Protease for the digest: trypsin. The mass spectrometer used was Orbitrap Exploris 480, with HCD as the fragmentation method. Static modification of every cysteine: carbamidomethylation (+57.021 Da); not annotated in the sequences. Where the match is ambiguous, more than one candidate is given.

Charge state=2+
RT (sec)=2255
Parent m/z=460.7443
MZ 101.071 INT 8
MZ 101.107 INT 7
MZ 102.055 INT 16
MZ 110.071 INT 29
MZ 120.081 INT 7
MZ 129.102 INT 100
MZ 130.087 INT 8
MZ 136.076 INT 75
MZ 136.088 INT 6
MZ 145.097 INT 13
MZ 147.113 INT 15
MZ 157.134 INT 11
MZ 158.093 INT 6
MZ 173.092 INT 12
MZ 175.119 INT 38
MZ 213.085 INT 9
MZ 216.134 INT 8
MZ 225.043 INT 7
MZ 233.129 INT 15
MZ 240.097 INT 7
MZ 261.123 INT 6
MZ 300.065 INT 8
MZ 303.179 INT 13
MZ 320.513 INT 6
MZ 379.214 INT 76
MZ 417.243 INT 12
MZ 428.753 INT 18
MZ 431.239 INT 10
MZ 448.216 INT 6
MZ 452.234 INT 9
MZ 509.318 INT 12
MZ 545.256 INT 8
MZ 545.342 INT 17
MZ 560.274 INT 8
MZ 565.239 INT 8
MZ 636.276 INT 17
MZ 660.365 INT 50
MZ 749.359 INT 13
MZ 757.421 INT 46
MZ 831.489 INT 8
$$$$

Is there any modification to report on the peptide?
None.

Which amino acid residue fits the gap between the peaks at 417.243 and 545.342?
Gap of 128.099 observed, consistent with residue mass 128.095 for lysine (K).

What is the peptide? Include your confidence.
YPDKLER, probability 98%

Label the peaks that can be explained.
101.107 imm. K; 102.055 imm. E; 136.076 imm. Y; 158.093 y1-NH3; 175.119 y1; 213.085 PD internal; 233.129 a2; 261.123 b2; 379.214 y6++; 417.243 y3; 452.234 parent-NH3++; 545.342 y4; 660.365 y5; 757.421 y6

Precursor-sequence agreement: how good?
m/z (calc) = 460.7454; error = -2.5 ppm.

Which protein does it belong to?
Probable acyltransferase (metX, Q1M812, Rhizobium johnstonii), residues 185 to 191 (other genes whose proteins hold it: 3).

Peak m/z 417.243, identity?
That's y3 at m/z 417.243, in other words the last 3 residues (LER), charge 1+.